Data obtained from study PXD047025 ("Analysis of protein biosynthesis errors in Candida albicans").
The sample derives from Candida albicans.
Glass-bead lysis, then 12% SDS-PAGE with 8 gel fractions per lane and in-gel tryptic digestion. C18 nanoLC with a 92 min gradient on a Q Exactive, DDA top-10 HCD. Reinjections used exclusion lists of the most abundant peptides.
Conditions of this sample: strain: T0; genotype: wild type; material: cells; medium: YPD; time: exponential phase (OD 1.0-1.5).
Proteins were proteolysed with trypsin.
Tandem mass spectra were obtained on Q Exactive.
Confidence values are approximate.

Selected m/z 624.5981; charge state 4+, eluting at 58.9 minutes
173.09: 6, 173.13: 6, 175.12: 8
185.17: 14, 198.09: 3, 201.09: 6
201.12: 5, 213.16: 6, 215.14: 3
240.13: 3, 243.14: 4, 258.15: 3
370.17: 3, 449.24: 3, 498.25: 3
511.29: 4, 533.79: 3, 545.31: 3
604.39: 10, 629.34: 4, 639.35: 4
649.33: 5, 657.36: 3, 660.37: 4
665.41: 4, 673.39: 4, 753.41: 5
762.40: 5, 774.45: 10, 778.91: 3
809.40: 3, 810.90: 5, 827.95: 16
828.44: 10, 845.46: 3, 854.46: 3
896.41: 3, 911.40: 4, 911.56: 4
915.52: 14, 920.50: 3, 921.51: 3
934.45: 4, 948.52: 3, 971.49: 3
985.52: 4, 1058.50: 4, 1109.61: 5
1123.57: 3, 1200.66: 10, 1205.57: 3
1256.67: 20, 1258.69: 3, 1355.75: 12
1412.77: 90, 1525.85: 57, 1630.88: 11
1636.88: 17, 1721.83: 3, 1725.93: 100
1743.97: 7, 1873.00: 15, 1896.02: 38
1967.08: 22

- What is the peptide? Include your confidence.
  VLGSATAGIAEIGVFH[+57.0215]PVDTISKR
Confidence: fairly high

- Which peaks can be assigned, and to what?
  175.12 is y1 +R; 604.39 is y5; 915.52 is y8 +PVD; 1109.61 is y9 +H[+57.0215]; 1256.67 is y10 +F; 1355.75 is y11 +V; 1412.77 is y12 +G; 1525.85 is y13 +I; 827.95 is y14²⁺ +E; 1725.93 is y15 +A; 1896.02 is y17 +GI; 948.52 is y17²⁺; 1967.08 is y18 +A; 213.16 is b2 +VL; 657.36 is b8; 1636.88 is y14-H2O; 854.46 is y15-H2O²⁺; 511.29 is b6-H2O; 639.35 is b8-H2O; 185.17 is a2; 173.09 is AT internal; 173.13 is IS-CO internal; 201.09 is AE internal; 201.12 is IS internal; 215.14 is TI internal; 240.13 is LGS-H2O internal; 243.14 is EI internal; 258.15 is LGS internal; 498.25 is GVFH[+57.0215] internal

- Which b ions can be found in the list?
  b2 and b8.